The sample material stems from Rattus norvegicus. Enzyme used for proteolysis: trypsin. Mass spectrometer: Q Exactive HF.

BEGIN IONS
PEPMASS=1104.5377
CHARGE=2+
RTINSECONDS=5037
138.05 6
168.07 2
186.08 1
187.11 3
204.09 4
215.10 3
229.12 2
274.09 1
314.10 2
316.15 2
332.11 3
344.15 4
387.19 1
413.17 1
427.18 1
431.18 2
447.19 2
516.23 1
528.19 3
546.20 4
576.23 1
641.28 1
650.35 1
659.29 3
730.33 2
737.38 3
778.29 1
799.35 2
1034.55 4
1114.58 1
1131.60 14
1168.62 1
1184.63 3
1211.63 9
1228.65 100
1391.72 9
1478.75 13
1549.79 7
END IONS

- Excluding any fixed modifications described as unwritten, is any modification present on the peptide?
  Negative.

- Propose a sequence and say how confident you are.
  1. DVESDLASYPPPTVSSSLTSR	99%

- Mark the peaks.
  - a2+, 187.11
- b2+, 215.10
- int VE, 229.12
- int ESD-H2O, 314.10
- a3+, 316.15
- int ESD, 332.11
- b3+, 344.15
- int SDLA, 387.19
- b4-H2O+, 413.17
- b4+, 431.18
- b5-H2O+, 528.19
- b5+, 546.20
- b6-H2O+, 641.28
- y6+, 650.35
- b6+, 659.29
- b7+, 730.33
- y7+, 737.38
- b8-H2O+, 799.35
- y10+, 1034.55
- y11-NH3+, 1114.58
- y11+, 1131.60
- y12-NH3+, 1211.63
- y12+, 1228.65
- y13+, 1391.72
- y14+, 1478.75
- y15+, 1549.79

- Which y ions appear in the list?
  y6, y7, y10, y11, y12, y13, y14 and y15.